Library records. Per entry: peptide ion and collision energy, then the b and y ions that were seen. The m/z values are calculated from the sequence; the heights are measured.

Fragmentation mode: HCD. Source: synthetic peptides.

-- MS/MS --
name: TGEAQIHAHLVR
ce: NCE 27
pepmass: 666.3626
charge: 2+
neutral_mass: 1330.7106
159.076 = 6 = b_2
175.119 = 29 = y_1
274.187 = 8 = y_2
288.119 = 21 = b_3
359.156 = 16 = b_4
387.271 = 7 = y_3
487.215 = 18 = b_5
487.288 = 17 = y_8^2
522.807 = 69 = y_9^2
524.330 = 33 = y_4
529.773 = 5 = b_10^2
587.328 = 21 = y_10^2
595.367 = 45 = y_5
600.299 = 18 = b_6
615.839 = 14 = y_11^2
732.426 = 100 = y_6
737.358 = 24 = b_7
808.395 = 22 = b_8
845.510 = 41 = y_7
945.454 = 15 = b_9
973.569 = 17 = y_8
1058.538 = 7 = b_10
1157.606 = 24 = b_11

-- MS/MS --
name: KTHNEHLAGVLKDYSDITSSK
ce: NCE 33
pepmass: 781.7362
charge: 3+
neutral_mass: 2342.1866
147.113 = 43 = y_1
230.150 = 12 = b_2
234.145 = 50 = y_2
321.177 = 65 = y_3
367.209 = 10 = b_3
374.180 = 25 = b_6^2
422.225 = 73 = y_4
430.722 = 40 = b_7^2
466.241 = 38 = b_8^2
481.252 = 8 = b_4
494.752 = 100 = b_9^2
535.309 = 43 = y_5
544.286 = 63 = b_10^2
572.280 = 30 = y_10^2
600.828 = 20 = b_11^2
610.294 = 12 = b_5
628.822 = 12 = y_11^2
650.336 = 15 = y_6
664.875 = 5 = b_12^2
706.867 = 10 = y_13^2
737.368 = 33 = y_7
742.386 = 12 = y_14^2
747.353 = 30 = b_6
798.928 = 10 = y_15^2
803.920 = 5 = b_14^2
847.436 = 15 = b_15^2
860.437 = 20 = b_7
867.457 = 12 = y_16^2
900.431 = 38 = y_8
904.950 = 20 = b_16^2
931.474 = 15 = b_8
931.978 = 5 = y_17^2
961.492 = 8 = b_17^2
988.496 = 12 = b_9
989.000 = 20 = y_18^2
1015.458 = 90 = y_9
1057.529 = 10 = y_19^2
1087.564 = 28 = b_10
1108.053 = 10 = y_20^2
1143.553 = 47 = y_10
1200.648 = 12 = b_11
1256.637 = 23 = y_11
1412.727 = 8 = y_13

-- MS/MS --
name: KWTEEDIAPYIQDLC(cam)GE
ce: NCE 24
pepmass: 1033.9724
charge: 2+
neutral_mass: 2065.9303
315.182 = 2 = b_2
365.113 = 50 = y_3
416.229 = 2 = b_3
478.197 = 8 = y_4
545.272 = 2 = b_4
593.224 = 10 = y_5
617.293 = 12 = b_10^2
673.835 = 3 = b_11^2
674.314 = 6 = b_5
721.282 = 26 = y_6
737.864 = 2 = b_12^2
789.341 = 7 = b_6
795.378 = 15 = b_13^2
834.366 = 11 = y_7
851.920 = 7 = b_14^2
902.425 = 39 = b_7
931.935 = 7 = b_15^2
960.446 = 3 = b_16^2
973.463 = 100 = b_8
997.430 = 2 = y_8
1070.515 = 2 = b_9
1094.482 = 69 = y_9
1165.519 = 22 = y_10
1233.579 = 8 = b_10
1346.663 = 9 = b_11

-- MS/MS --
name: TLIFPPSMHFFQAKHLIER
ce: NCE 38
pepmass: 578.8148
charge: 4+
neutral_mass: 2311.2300
175.119 = 54 = y_1
215.139 = 100 = b_2
304.162 = 5 = y_2
328.223 = 5 = b_3
334.198 = 30 = y_5^2
398.245 = 3 = y_6^2
417.246 = 21 = y_3
475.930 = 5 = y_11^3
530.330 = 44 = y_4
548.621 = 4 = y_13^3
571.327 = 13 = y_9^2
580.972 = 20 = y_14^3
613.323 = 23 = y_15^3
644.862 = 16 = y_10^2
667.389 = 55 = y_5
713.391 = 22 = y_11^2
778.911 = 8 = y_12^2
795.484 = 26 = y_6
822.427 = 17 = y_13^2
823.432 = 12 = b_14^2
866.521 = 26 = y_7
870.954 = 46 = y_14^2
919.480 = 16 = y_15^2
994.579 = 21 = y_8
1141.648 = 37 = y_9
1288.716 = 30 = y_10

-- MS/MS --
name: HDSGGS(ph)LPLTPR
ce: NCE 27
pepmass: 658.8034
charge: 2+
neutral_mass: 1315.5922
175.119 = 8 = y_1
253.093 = 100 = b_2
272.172 = 32 = y_2
340.125 = 12 = b_3
373.219 = 10 = y_3
454.168 = 6 = b_5
583.356 = 43 = y_5
696.440 = 20 = y_6
1064.514 = 27 = y_10
1179.541 = 14 = y_11

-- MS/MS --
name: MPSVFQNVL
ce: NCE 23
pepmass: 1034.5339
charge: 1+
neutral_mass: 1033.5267
415.201 = 4 = b_4
473.272 = 7 = y_4
562.269 = 11 = b_5
620.340 = 11 = y_5
690.328 = 27 = b_6
719.409 = 3 = y_6
804.371 = 26 = b_7
806.441 = 2 = y_7
903.439 = 100 = b_8

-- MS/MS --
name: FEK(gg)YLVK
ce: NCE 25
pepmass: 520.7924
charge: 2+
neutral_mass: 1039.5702
147.113 = 53 = y_1
246.181 = 26 = y_2
277.118 = 42 = b_2
359.265 = 11 = y_3
382.737 = 6 = y_5^2
447.258 = 9 = y_6^2
519.256 = 17 = b_3
522.329 = 29 = y_4
682.320 = 6 = b_4
764.466 = 100 = y_5
795.404 = 26 = b_5
893.509 = 36 = y_6
894.472 = 53 = b_6

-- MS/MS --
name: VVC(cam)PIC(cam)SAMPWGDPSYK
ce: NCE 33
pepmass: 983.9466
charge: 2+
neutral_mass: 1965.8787
147.113 = 6 = y_1
199.144 = 19 = b_2
310.176 = 10 = y_2
359.175 = 27 = b_3
397.208 = 6 = y_3
494.261 = 100 = y_4
569.312 = 3 = b_5
609.288 = 4 = y_5
666.309 = 15 = y_6
729.342 = 2 = b_6
804.863 = 6 = y_14^2
852.389 = 5 = y_7
884.878 = 6 = y_15^2
887.411 = 3 = b_8
949.441 = 83 = y_8
1018.452 = 2 = b_9
1080.482 = 15 = y_9
1151.519 = 9 = y_10
1238.551 = 15 = y_11
1398.582 = 18 = y_12
1511.666 = 3 = y_13
1608.719 = 16 = y_14

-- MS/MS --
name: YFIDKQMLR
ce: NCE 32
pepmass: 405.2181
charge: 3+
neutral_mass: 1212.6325
175.119 = 28 = y_1
288.203 = 14 = y_2
311.139 = 6 = b_2
338.202 = 23 = y_5^2
395.716 = 29 = y_6^2
419.243 = 42 = y_3
452.258 = 17 = y_7^2
525.792 = 12 = y_8^2
547.302 = 74 = y_4
675.397 = 52 = y_5
790.424 = 100 = y_6
903.508 = 6 = y_7

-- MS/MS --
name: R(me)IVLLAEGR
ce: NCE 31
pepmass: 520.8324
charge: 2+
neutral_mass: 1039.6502
175.119 = 16 = y_1
232.140 = 100 = y_2
361.183 = 1 = y_3
383.277 = 3 = b_3
432.220 = 5 = y_4
496.361 = 8 = b_4
545.304 = 7 = y_5
609.445 = 18 = b_5
658.388 = 11 = y_6
680.482 = 24 = b_6
757.457 = 20 = y_7
809.524 = 84 = b_7
866.546 = 17 = b_8
870.541 = 18 = y_8

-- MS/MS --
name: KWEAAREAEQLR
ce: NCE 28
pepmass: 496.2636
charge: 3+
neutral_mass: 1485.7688
175.119 = 5 = y_1
315.182 = 2 = b_2
416.262 = 2 = y_3
451.246 = 1 = y_7^2
486.765 = 3 = y_8^2
522.283 = 16 = y_9^2
545.304 = 2 = y_4
586.805 = 53 = y_10^2
600.294 = 1 = b_10^2
616.341 = 2 = y_5
679.844 = 100 = y_11^2
745.384 = 1 = y_6

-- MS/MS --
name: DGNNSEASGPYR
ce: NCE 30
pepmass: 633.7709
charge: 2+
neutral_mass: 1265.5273
173.056 = 3 = b_2
175.119 = 14 = y_1
287.099 = 13 = b_3
338.182 = 2 = y_2
401.142 = 7 = b_4
435.235 = 16 = y_3
488.174 = 6 = b_5
492.257 = 50 = y_4
579.289 = 86 = y_5
617.216 = 3 = b_6
650.326 = 100 = y_6
688.253 = 2 = b_7
779.368 = 70 = y_7
866.400 = 90 = y_8
980.443 = 21 = y_9

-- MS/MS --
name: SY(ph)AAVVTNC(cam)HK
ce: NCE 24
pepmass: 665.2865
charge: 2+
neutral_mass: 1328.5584
147.113 = 3 = y_1
284.172 = 3 = y_2
331.069 = 26 = b_2
402.106 = 33 = b_3
444.202 = 4 = y_3
464.737 = 2 = y_8^2
473.143 = 58 = b_4
500.256 = 14 = y_9^2
558.245 = 12 = y_4
572.212 = 45 = b_5
621.771 = 4 = y_10^2
659.293 = 72 = y_5
671.280 = 19 = b_6
758.361 = 100 = y_6
772.328 = 4 = b_7
857.430 = 38 = y_7
928.467 = 22 = y_8
999.504 = 22 = y_9
1183.460 = 4 = b_10